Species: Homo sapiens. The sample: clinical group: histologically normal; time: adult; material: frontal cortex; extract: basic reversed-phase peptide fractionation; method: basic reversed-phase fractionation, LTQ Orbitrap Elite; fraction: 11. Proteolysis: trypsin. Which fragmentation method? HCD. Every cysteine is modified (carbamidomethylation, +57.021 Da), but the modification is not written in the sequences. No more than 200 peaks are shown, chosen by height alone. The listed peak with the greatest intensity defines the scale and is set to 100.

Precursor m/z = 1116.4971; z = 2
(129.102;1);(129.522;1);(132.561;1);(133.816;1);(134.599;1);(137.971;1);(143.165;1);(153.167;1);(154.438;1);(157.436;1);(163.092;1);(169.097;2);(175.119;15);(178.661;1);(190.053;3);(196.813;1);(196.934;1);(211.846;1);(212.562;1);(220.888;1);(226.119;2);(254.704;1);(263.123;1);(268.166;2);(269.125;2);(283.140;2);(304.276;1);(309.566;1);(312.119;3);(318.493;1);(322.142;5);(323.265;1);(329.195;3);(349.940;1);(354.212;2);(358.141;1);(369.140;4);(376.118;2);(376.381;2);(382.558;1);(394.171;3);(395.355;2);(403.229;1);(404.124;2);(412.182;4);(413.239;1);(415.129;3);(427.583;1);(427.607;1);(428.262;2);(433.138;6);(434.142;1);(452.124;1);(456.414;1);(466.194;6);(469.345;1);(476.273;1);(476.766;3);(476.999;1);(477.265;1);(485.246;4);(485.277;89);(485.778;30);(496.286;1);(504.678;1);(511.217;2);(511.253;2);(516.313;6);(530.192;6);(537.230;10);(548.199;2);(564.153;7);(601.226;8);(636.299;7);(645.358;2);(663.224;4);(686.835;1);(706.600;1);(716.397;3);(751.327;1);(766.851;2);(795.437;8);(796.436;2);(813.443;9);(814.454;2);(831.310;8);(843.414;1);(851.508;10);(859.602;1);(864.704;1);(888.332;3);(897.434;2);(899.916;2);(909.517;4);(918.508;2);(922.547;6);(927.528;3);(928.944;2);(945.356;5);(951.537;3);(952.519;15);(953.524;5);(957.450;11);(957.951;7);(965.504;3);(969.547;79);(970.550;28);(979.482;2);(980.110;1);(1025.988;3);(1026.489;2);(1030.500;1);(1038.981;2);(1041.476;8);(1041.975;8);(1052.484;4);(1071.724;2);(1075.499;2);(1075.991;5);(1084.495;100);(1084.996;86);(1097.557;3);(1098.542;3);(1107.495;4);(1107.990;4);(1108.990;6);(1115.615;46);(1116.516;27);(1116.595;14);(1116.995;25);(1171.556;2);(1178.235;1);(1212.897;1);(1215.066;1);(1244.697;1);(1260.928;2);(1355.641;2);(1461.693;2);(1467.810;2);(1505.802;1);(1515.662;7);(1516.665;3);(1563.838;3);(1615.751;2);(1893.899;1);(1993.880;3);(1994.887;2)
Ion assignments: 175.119 = y1 +R; 403.229 = y3 +VE; 516.313 = y4 +L; 645.358 = y5 +E; 716.397 = y6 +A; 969.547 = y8 +PR; 686.835 = y11++ +CQD; 766.851 = y12++ +C; 928.944 = y16++; 957.450 = y17++ +G; 190.053 = b1 +(+42.01)-M(+15.99); 376.118 = b3 +EG; 433.138 = b4 +G; 530.192 = b5 +P; 601.226 = b6 +A; 951.537 = y8-H2O; 952.519 = y8-NH3; 1355.641 = y11-NH3; 1515.662 = y12-NH3; 312.119 = b3-CH4SO; 369.140 = b4-CH4SO; 415.129 = b4-H2O; 466.194 = b5-CH4SO; 537.230 = b6-CH4SO; 636.299 = b7-CH4SO; 1993.880 = b18-CH4SO; 1084.495 = precursor-CH4SO++; 1107.495 = precursor-H2O++; 226.119 = int(GPA); 268.166 = int(PAV); 283.140 = int(GGPA); 404.124 = int(CQD); 413.239 = int(AELV); 548.199 = int(VCCQ); 564.153 = int(CCQD); 434.142 = b4 isotope; 953.524 = y8-NH3 isotope; 957.951 = y17++ isotope; 970.550 = y8 isotope; 1084.996 = precursor-CH4SO++ isotope; 1107.990 = precursor-H2O++ isotope; 1516.665 = y12-NH3 isotope; 1994.887 = b18-CH4SO isotope
Putative peptide: (+42.01)-M(+15.99)EGGPAVCCQDPRAELVER, probability 0.99
PTMs: acetylation on the N-terminus and oxidation on M1; Intensity explained: 50%; Bonds covered: 14 of 18; Protein: Calcium/calmodulin-dependent protein kinase kinase 1 (CAMKK1, Q8N5S9); Residues: 1-19